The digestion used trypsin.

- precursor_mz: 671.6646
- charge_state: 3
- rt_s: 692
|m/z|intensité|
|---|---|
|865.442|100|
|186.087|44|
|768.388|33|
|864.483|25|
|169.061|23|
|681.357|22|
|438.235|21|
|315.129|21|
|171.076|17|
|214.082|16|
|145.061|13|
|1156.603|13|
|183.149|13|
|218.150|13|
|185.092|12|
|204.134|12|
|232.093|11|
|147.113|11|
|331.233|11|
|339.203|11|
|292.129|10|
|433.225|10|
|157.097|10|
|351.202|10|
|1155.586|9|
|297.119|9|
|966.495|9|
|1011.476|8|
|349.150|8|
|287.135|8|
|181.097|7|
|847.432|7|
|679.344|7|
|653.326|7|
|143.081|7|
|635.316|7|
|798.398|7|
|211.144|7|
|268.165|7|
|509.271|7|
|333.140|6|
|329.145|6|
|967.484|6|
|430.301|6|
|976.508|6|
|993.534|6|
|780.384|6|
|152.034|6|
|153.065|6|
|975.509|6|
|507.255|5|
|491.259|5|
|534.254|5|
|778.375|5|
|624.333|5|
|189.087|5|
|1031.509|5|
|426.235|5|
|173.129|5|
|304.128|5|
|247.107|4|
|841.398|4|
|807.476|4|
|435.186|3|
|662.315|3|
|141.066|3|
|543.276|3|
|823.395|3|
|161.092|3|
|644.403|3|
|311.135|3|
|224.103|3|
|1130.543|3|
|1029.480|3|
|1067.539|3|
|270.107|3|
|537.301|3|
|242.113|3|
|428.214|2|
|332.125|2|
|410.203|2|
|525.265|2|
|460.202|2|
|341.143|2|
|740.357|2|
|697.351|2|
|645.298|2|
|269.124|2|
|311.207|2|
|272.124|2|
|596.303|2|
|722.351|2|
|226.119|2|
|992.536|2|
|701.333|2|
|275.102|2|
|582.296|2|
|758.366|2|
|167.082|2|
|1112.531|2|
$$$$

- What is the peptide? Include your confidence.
  * SGSTPLGASTSTTPSGSVSFGK (0.99)

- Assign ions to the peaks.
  {"y9": 865.442, "y8": 768.388, "y7": 681.357, "y4": 438.235, "b4-H2O": 315.129, "int(ST-H2O)": 171.076, "b3-H2O": 214.082, "b2": 145.061, "int(PL-CO)": 183.149, "int(PS)": 185.092, "y2": 204.134, "b3": 232.093, "y1": 147.113, "int(PLGA)": 339.203, "int(SFG)": 292.129, "y9++": 433.225, "int(PS-CO)": 157.097, "y3": 351.202, "y10": 966.495, "y9-H2O": 847.432, "b8-H2O": 653.326, "int(PL)": 211.144, "int(PLG)": 268.165, "b4": 333.140, "int(PSGS)": 329.145, "y6": 624.333, "int(ST)": 189.087, "int(PLGAS)": 426.235, "b10-H2O": 841.398, "b6": 543.276, "int(ST-CO)": 161.092, "int(PSG-H2O)": 224.103, "b12-H2O": 1029.480, "y11": 1067.539, "y5": 537.301, "int(PSG)": 242.113, "int(PSGSV)": 428.214, "b6-H2O": 525.265, "b9-H2O": 740.357, "b9": 758.366, "int(PS-H2O)": 167.082}
Probable co-eluting peptide: GQYQGYDVVIAK/2 at m/z 670.84, with b2 186.087, y2 218.150, y3 331.233, b3 349.150, y4 430.301, y8 864.483, y9 992.536